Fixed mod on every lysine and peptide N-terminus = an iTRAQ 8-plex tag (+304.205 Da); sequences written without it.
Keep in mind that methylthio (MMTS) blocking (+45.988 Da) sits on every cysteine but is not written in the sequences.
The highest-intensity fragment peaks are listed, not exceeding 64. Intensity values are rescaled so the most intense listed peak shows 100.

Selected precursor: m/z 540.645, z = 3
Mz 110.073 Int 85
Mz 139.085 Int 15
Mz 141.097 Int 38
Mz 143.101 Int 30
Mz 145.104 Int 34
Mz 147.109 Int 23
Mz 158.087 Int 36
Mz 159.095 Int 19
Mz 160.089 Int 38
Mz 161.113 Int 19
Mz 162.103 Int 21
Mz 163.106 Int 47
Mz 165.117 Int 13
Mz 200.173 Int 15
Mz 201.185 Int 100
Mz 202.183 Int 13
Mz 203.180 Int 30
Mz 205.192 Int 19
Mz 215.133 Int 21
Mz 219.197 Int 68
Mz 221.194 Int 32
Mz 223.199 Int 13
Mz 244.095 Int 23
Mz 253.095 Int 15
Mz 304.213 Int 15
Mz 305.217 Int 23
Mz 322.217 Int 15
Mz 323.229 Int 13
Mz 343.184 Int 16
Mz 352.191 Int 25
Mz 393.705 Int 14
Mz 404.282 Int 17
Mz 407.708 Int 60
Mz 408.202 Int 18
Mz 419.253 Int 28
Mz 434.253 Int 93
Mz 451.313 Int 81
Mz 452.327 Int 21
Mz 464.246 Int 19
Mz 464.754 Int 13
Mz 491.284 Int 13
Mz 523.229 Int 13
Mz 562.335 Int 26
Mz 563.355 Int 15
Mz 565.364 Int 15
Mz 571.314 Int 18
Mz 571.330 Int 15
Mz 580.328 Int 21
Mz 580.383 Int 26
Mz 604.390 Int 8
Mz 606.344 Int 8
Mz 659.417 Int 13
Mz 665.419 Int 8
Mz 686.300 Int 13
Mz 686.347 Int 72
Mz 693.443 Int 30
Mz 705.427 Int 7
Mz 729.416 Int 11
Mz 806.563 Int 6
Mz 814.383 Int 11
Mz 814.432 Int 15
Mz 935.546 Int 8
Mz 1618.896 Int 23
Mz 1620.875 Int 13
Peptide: EHDQLIEK (confidence 98%)
Modified residues: only the fixed ones; Share of listed intensity explained: 28%; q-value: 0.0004; From protein: Exportin-1 (XPO1, O14980); Protein positions: 332-339; Taxon: Homo sapiens; Measured neutral mass: 1618.913 Da; Order not shown by the fragments: I6-E7
Ions assigned: Imm-H = 110.073, b4 2+ = 407.708, b1 = 434.253, y1 = 451.313, b5 2+ = 464.246, b2 = 571.314, b3 = 686.347, y3 = 693.443

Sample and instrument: The material is from Homo sapiens. Sample conditions: strain: Calu-3; material: cells. Proteolysis was carried out with trypsin. The measurements were made on TripleTOF 5600.